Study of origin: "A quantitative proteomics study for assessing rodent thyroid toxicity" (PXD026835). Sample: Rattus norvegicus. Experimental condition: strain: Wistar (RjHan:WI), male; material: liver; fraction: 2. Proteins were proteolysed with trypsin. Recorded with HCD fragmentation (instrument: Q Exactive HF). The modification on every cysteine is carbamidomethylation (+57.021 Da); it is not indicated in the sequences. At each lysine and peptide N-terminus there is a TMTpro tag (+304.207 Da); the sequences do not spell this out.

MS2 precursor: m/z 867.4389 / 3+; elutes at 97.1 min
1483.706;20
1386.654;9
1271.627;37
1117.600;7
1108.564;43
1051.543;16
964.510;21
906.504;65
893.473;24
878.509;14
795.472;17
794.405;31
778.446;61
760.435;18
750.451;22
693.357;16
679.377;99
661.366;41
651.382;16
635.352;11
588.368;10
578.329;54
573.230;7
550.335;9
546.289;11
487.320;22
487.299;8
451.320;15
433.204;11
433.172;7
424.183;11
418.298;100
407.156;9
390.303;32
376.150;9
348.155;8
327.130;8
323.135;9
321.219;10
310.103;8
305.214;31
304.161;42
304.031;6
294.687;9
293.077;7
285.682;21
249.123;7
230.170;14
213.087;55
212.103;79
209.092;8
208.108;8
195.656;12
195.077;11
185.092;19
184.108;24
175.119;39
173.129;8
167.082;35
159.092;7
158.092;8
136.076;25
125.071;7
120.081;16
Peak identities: 175.119 y1 +R, 304.161 y2 +E, 433.204 y3 +E, 546.289 y4 +L, 693.357 y5 +F, 794.405 y6 +T, 893.473 y7 +V, 964.510 y8 +A, 1051.543 y9 +S, 1108.564 y10 +G, 1271.627 y11 +Y, 1386.654 y12 +D, 1483.706 y13 +P, 418.298 b1 +I, 578.329 b2 +C, 679.377 b3 +T, 778.446 b4 +V, 906.504 b5 +Q, 1117.600 b7 +PN, 158.092 y1-NH3, 661.366 b3-H2O, 760.435 b4-H2O, 390.303 a1, 550.335 a2, 651.382 a3, 750.451 a4, 878.509 a5, 184.108 int. PN-CO, 185.092 int. PD-CO, 212.103 int. PN, 213.087 int. PD, 249.123 int. TF, 327.130 int. NPD, 376.150 int. PDY, 424.183 int. PNPD, 433.172 int. PDYG, 120.081 Imm-F, 136.076 Imm-Y, 305.214 cleaved tag
First choice: ICTVQPNPDYGSAVTFLEER
Assignment confidence: 0.99
Lower-ranked matches: none
PTMs: only the fixed ones
Elemental formula: C108[13C]7H179N27[15N]2O37S
Calculated mass: 2599.2913 Da
Error: +1.4 ppm
Share of listed intensity explained: 80%
Backbone bonds with an ion: 18 of 19
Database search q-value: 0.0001
Precursor neutral mass: 2599.295 Da
Stretches of unproven order: P6-N7